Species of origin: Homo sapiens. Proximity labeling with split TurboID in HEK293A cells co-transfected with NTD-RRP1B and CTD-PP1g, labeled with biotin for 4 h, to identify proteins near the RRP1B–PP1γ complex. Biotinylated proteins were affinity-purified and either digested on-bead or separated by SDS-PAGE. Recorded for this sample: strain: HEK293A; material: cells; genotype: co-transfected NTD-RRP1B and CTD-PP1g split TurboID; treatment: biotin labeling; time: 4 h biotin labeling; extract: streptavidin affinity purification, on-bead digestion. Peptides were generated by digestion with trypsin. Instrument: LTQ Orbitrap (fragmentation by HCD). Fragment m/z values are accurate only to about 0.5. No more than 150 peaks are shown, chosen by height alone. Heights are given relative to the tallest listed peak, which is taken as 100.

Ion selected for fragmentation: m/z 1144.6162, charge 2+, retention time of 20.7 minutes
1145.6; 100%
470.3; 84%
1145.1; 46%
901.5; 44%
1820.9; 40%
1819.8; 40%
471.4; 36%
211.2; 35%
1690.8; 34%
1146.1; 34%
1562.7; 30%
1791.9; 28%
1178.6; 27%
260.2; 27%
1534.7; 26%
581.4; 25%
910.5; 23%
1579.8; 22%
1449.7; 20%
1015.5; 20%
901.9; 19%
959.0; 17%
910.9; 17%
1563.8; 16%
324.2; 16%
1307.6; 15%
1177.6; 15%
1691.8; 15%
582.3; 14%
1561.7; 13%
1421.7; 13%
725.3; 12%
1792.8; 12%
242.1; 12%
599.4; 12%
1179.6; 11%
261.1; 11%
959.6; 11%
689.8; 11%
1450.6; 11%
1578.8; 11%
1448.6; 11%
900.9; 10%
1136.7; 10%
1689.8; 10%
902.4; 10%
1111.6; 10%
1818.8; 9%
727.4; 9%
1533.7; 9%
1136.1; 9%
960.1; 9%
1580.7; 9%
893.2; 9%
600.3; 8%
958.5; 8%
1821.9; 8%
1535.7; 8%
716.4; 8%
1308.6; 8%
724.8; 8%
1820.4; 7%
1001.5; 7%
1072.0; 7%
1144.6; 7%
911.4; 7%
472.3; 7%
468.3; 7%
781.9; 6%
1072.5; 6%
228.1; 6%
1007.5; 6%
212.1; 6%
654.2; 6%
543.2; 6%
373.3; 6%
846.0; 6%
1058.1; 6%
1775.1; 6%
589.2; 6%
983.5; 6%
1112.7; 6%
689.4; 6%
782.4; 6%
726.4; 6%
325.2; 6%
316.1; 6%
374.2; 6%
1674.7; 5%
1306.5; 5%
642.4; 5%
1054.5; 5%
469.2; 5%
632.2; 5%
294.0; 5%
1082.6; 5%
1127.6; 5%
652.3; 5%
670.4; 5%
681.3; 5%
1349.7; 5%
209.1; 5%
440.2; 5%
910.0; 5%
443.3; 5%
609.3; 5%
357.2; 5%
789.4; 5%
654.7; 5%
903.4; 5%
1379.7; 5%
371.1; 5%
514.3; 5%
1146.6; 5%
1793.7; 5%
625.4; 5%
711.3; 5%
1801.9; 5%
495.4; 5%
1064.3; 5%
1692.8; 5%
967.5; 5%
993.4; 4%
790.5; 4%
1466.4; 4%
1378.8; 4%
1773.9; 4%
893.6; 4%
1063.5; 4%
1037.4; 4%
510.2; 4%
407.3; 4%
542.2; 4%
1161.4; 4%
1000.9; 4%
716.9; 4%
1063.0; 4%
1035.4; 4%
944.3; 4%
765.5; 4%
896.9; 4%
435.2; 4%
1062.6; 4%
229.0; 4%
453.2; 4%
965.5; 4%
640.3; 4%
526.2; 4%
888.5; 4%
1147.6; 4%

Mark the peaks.
260.2 is y2; 373.3 is y3; 470.3 is y4; 599.4 is y5; 727.4 is y6; 1111.6 is y10; 228.1 is b2; 357.2 is b3; 542.2 is b5; 670.4 is b6; 1062.6 is b10; 1177.6 is b11; 1306.5 is b12; 1448.6 is b14; 724.8 is b14^2; 1561.7 is b15; 1689.8 is b16; 1818.8 is b17; 242.1 is y2-H2O; 453.2 is y4-NH3; 581.4 is y5-H2O; 893.6 is y8-H2O; 211.2 is b2-NH3; 652.3 is b6-H2O; 1801.9 is b17-NH3; 514.3 is a5; 642.4 is a6; 789.4 is a7; 1349.7 is a13; 471.4 is y4 iso1; 1112.7 is y10 iso1

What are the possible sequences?
AREGKQFSSADEAALKEPIIK (99%)

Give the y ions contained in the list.
y2, y3, y4, y5, y6 and y10.

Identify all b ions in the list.
b2, b3, b5, b6, b10, b11, b12, b14, b15, b16 and b17.

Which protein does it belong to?
Methylcrotonoyl-CoA carboxylase beta chain, mitochondrial (MCCC2, Q9HCC0), residues 491 to 511.